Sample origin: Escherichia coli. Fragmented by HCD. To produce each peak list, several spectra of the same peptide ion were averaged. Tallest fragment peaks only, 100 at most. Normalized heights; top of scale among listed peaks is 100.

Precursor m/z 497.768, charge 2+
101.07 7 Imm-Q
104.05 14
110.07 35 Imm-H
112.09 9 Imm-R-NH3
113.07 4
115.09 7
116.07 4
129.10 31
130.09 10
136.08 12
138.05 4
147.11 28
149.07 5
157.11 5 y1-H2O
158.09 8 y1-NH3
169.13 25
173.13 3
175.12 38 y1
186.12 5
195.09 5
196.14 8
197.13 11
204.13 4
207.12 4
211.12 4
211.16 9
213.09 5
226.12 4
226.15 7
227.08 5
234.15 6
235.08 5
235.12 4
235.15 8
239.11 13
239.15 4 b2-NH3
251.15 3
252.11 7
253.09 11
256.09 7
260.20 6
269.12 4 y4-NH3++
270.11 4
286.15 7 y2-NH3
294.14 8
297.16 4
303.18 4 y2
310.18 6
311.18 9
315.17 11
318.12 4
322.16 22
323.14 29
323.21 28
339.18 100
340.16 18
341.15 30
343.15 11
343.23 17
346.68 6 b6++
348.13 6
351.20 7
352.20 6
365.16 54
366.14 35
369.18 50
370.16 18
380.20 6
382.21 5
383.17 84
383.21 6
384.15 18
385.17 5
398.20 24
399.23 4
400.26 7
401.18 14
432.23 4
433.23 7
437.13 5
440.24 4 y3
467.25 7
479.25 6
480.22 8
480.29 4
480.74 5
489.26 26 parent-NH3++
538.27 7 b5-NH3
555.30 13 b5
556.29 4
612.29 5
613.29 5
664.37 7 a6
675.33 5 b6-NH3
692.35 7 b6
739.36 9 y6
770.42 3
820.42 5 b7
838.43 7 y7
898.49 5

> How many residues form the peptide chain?
Residues: 8.

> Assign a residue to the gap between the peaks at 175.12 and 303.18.
That is a gap of 128.06, so it matches glutamine (Q) (residue mass 128.06).

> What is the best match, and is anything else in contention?
1) RVNANHQR (very high, 99%)

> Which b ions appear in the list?
b5, b6 and b7.

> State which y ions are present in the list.
y1, y2, y3, y6 and y7.

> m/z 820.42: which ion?
m/z 820.42 is assigned as b7, that is, the first 7 residues (RVNANHQ), charge 1+.